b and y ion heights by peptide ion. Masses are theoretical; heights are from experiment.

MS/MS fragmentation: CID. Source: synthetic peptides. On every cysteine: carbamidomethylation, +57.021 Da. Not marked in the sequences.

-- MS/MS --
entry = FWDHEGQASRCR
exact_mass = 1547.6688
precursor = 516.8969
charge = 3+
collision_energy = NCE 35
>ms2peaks
peak_mz 168.078; relInt 1; assignment y2++
peak_mz 175.119; relInt 11; assignment y1
peak_mz 246.129; relInt 1; assignment y3++
peak_mz 334.155; relInt 15; assignment b2
peak_mz 335.150; relInt 3; assignment y2
peak_mz 358.145; relInt 1; assignment b5++
peak_mz 389.193; relInt 1; assignment y6++
peak_mz 417.704; relInt 14; assignment y7++
peak_mz 449.182; relInt 5; assignment b3
peak_mz 482.225; relInt 12; assignment y8++
peak_mz 491.251; relInt 1; assignment y3
peak_mz 529.720; relInt 1; assignment b9++
peak_mz 550.754; relInt 47; assignment y9++
peak_mz 578.283; relInt 1; assignment y4
peak_mz 586.241; relInt 2; assignment b4
peak_mz 608.268; relInt 100; assignment y10++
peak_mz 649.320; relInt 2; assignment y5
peak_mz 687.786; relInt 2; assignment b11++
peak_mz 701.307; relInt 31; assignment y11++
peak_mz 715.283; relInt 4; assignment b5
peak_mz 772.305; relInt 1; assignment b6
peak_mz 777.378; relInt 1; assignment y6
peak_mz 834.400; relInt 1; assignment y7
peak_mz 900.363; relInt 1; assignment b7
peak_mz 963.443; relInt 1; assignment y8
peak_mz 971.401; relInt 1; assignment b8
peak_mz 1058.433; relInt 1; assignment b9
peak_mz 1215.528; relInt 1; assignment y10

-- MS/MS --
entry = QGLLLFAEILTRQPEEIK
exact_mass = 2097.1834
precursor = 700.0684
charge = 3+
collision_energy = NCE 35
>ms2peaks
peak_mz 260.197; relInt 6; assignment y2
peak_mz 299.171; relInt 3; assignment b3
peak_mz 308.171; relInt 1; assignment y5++
peak_mz 372.200; relInt 1; assignment y6++
peak_mz 389.239; relInt 2; assignment y3
peak_mz 412.255; relInt 2; assignment b4
peak_mz 450.251; relInt 1; assignment y7++
peak_mz 500.775; relInt 6; assignment y8++
peak_mz 518.282; relInt 2; assignment y4
peak_mz 525.340; relInt 2; assignment b5
peak_mz 557.317; relInt 3; assignment y9++
peak_mz 613.859; relInt 9; assignment y10++
peak_mz 615.335; relInt 10; assignment y5
peak_mz 672.408; relInt 25; assignment b6
peak_mz 678.380; relInt 37; assignment y11++
peak_mz 678.406; relInt 37; assignment b12++
peak_mz 713.899; relInt 31; assignment y12++
peak_mz 742.435; relInt 2; assignment b13++
peak_mz 743.393; relInt 5; assignment y6
peak_mz 743.445; relInt 5; assignment b7
peak_mz 787.433; relInt 100; assignment y13++
peak_mz 790.962; relInt 4; assignment b14++
peak_mz 843.975; relInt 54; assignment y14++
peak_mz 855.483; relInt 6; assignment b15++
peak_mz 872.488; relInt 2; assignment b8
peak_mz 899.495; relInt 3; assignment y7
peak_mz 900.517; relInt 30; assignment y15++
peak_mz 920.004; relInt 7; assignment b16++
peak_mz 957.059; relInt 8; assignment y16++
peak_mz 976.546; relInt 5; assignment b17++
peak_mz 985.570; relInt 6; assignment y17++
peak_mz 985.572; relInt 6; assignment b9
peak_mz 1000.542; relInt 3; assignment y8
peak_mz 1098.656; relInt 1; assignment b10
peak_mz 1113.626; relInt 1; assignment y9
peak_mz 1199.703; relInt 1; assignment b11
peak_mz 1226.710; relInt 1; assignment y10
peak_mz 1355.753; relInt 1; assignment y11
peak_mz 1355.805; relInt 1; assignment b12
peak_mz 1483.863; relInt 1; assignment b13
peak_mz 1709.958; relInt 1; assignment b15

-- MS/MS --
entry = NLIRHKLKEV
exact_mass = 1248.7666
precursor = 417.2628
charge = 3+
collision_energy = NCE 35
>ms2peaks
peak_mz 118.086; relInt 1; assignment y1
peak_mz 228.134; relInt 5; assignment b2
peak_mz 244.658; relInt 1; assignment y4++
peak_mz 247.129; relInt 1; assignment y2
peak_mz 249.163; relInt 1; assignment b4++
peak_mz 308.705; relInt 5; assignment y5++
peak_mz 317.693; relInt 2; assignment b5++
peak_mz 341.218; relInt 1; assignment b3
peak_mz 375.224; relInt 1; assignment y3
peak_mz 377.235; relInt 4; assignment y6++
peak_mz 381.740; relInt 7; assignment b6++
peak_mz 438.282; relInt 2; assignment b7++
peak_mz 455.285; relInt 5; assignment y7++
peak_mz 488.308; relInt 6; assignment y4
peak_mz 497.319; relInt 2; assignment b4
peak_mz 502.330; relInt 15; assignment b8++
peak_mz 511.827; relInt 100; assignment y8++
peak_mz 566.851; relInt 13; assignment b9++
peak_mz 568.369; relInt 13; assignment y9++
peak_mz 616.403; relInt 2; assignment y5
peak_mz 634.378; relInt 3; assignment b5
peak_mz 753.462; relInt 1; assignment y6
peak_mz 762.473; relInt 1; assignment b6
peak_mz 875.557; relInt 1; assignment b7
peak_mz 909.563; relInt 1; assignment y7

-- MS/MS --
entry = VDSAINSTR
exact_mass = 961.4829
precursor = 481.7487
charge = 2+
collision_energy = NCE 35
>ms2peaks
peak_mz 175.119; relInt 5; assignment y1
peak_mz 215.103; relInt 33; assignment b2
peak_mz 239.124; relInt 1; assignment y4++
peak_mz 276.167; relInt 9; assignment y2
peak_mz 295.666; relInt 2; assignment y5++
peak_mz 302.135; relInt 11; assignment b3
peak_mz 331.185; relInt 1; assignment y6++
peak_mz 363.199; relInt 21; assignment y3
peak_mz 373.172; relInt 15; assignment b4
peak_mz 374.701; relInt 18; assignment y7++
peak_mz 432.215; relInt 3; assignment y8++
peak_mz 477.242; relInt 38; assignment y4
peak_mz 486.256; relInt 3; assignment b5
peak_mz 590.326; relInt 89; assignment y5
peak_mz 600.299; relInt 7; assignment b6
peak_mz 661.363; relInt 23; assignment y6
peak_mz 687.331; relInt 4; assignment b7
peak_mz 748.395; relInt 100; assignment y7
peak_mz 788.378; relInt 2; assignment b8
peak_mz 863.422; relInt 13; assignment y8

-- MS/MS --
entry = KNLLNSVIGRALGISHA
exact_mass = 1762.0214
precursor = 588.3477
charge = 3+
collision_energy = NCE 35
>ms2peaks
peak_mz 214.119; relInt 1; assignment y4++
peak_mz 227.114; relInt 12; assignment y2
peak_mz 235.160; relInt 1; assignment b4++
peak_mz 243.145; relInt 3; assignment b2
peak_mz 292.182; relInt 1; assignment b5++
peak_mz 299.171; relInt 1; assignment y6++
peak_mz 314.146; relInt 23; assignment y3
peak_mz 335.698; relInt 1; assignment b6++
peak_mz 356.229; relInt 4; assignment b3
peak_mz 385.232; relInt 1; assignment b7++
peak_mz 412.741; relInt 1; assignment y8++
peak_mz 427.230; relInt 2; assignment y4
peak_mz 441.251; relInt 6; assignment y9++
peak_mz 469.313; relInt 4; assignment b4
peak_mz 470.285; relInt 2; assignment b9++
peak_mz 484.251; relInt 14; assignment y5
peak_mz 497.793; relInt 11; assignment y10++
peak_mz 547.327; relInt 13; assignment y11++
peak_mz 548.335; relInt 7; assignment b10++
peak_mz 583.356; relInt 1; assignment b5
peak_mz 590.844; relInt 1; assignment y12++
peak_mz 597.336; relInt 4; assignment y6
peak_mz 640.396; relInt 11; assignment b12++
peak_mz 647.865; relInt 19; assignment y13++
peak_mz 668.373; relInt 12; assignment y7
peak_mz 668.907; relInt 12; assignment b13++
peak_mz 670.388; relInt 4; assignment b6
peak_mz 704.407; relInt 31; assignment y14++
peak_mz 725.449; relInt 32; assignment b14++
peak_mz 760.949; relInt 79; assignment y15++
peak_mz 768.965; relInt 49; assignment b15++
peak_mz 769.457; relInt 62; assignment b7
peak_mz 817.970; relInt 100; assignment y16++
peak_mz 824.474; relInt 5; assignment y8
peak_mz 837.494; relInt 12; assignment b16++
peak_mz 881.495; relInt 9; assignment y9
peak_mz 882.541; relInt 6; assignment b8
peak_mz 939.562; relInt 1; assignment b9
peak_mz 994.579; relInt 8; assignment y10
peak_mz 1093.648; relInt 2; assignment y11
peak_mz 1095.663; relInt 3; assignment b10
peak_mz 1166.700; relInt 1; assignment b11
peak_mz 1180.680; relInt 2; assignment y12
peak_mz 1279.784; relInt 1; assignment b12
peak_mz 1294.723; relInt 4; assignment y13
peak_mz 1336.806; relInt 1; assignment b13
peak_mz 1407.807; relInt 1; assignment y14
peak_mz 1449.890; relInt 1; assignment b14

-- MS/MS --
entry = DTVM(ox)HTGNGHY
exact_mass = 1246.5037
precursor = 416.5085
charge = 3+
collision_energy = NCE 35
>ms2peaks
peak_mz 182.081; relInt 3; assignment y1
peak_mz 217.082; relInt 18; assignment b2
peak_mz 245.606; relInt 1; assignment y4++
peak_mz 274.117; relInt 1; assignment y5++
peak_mz 300.626; relInt 1; assignment b5++
peak_mz 316.150; relInt 2; assignment b3
peak_mz 324.640; relInt 2; assignment y6++
peak_mz 351.150; relInt 1; assignment b6++
peak_mz 376.162; relInt 2; assignment y3
peak_mz 379.661; relInt 1; assignment b7++
peak_mz 393.170; relInt 10; assignment y7++
peak_mz 436.682; relInt 1; assignment b8++
peak_mz 463.186; relInt 1; assignment b4
peak_mz 466.688; relInt 41; assignment y8++
peak_mz 490.204; relInt 2; assignment y4
peak_mz 516.222; relInt 100; assignment y9++
peak_mz 533.722; relInt 8; assignment b10++
peak_mz 547.226; relInt 1; assignment y5
peak_mz 566.746; relInt 2; assignment y10++
peak_mz 600.245; relInt 1; assignment b5
peak_mz 648.274; relInt 1; assignment y6
peak_mz 785.333; relInt 1; assignment y7